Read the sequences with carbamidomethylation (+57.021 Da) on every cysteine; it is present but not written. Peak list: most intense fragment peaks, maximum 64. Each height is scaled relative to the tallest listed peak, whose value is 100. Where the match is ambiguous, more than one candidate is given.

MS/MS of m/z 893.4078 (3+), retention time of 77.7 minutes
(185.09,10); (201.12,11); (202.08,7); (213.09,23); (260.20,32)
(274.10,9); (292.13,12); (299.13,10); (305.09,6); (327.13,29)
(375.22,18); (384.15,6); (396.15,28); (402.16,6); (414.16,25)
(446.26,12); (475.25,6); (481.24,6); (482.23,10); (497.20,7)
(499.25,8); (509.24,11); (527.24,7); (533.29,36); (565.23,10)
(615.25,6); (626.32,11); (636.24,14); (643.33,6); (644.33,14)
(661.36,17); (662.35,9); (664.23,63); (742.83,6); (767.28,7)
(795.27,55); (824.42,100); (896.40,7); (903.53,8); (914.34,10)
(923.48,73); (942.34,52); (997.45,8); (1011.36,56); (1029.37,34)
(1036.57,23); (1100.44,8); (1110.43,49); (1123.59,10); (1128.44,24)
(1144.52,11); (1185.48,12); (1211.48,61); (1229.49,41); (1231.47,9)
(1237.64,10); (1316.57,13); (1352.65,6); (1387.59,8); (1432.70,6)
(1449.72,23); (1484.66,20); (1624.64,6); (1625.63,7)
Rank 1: [Gln->pyro-Glu]-QDGGGEHMFSVTPDNSLVYQSADLK
Conf.: almost certain
Chemical formula: C115H172N30O42S
Calculated mass: 2677.1966 Da
Error: +1.9 ppm
Bond coverage: 16 of 24
Neutral mass: 2677.202 Da
Assignments:
824.42 → y7
923.48 → y8
664.23 → b7
1211.48 → b12-H2O
1011.36 → b10-H2O
795.27 → b8
942.34 → b9
1110.43 → b11-H2O
1229.49 → b12
533.29 → y5
1029.37 → b10
260.20 → y2
327.13 → internal PDN
414.16 → internal PDNS
1128.44 → b11
1036.57 → y9
213.09 → internal PD
1449.72 → y13
375.22 → y3
661.36 → y6
644.33 → y6-NH3
636.24 → a7
446.26 → y4
292.13 → internal YQ
201.12 → internal VT
626.32 → internal PDNSLV
1123.59 → y10
1237.64 → y11
185.09 → internal PD-CO
274.10 → internal SAD
1100.44 → a11
202.08 → internal NS
767.28 → a8
527.24 → internal PDNSL
1625.63 → b16-H2O isotope
615.25 → b12^2
1432.70 → y13-NH3
643.33 → y6-H2O
1624.64 → b16-H2O
402.16 → internal QSAD

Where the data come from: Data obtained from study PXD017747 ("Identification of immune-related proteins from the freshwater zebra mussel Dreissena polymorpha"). The sample originates from Dreissena polymorpha. Peptides were produced with trypsin as the protease. Recorded on Q Exactive HF.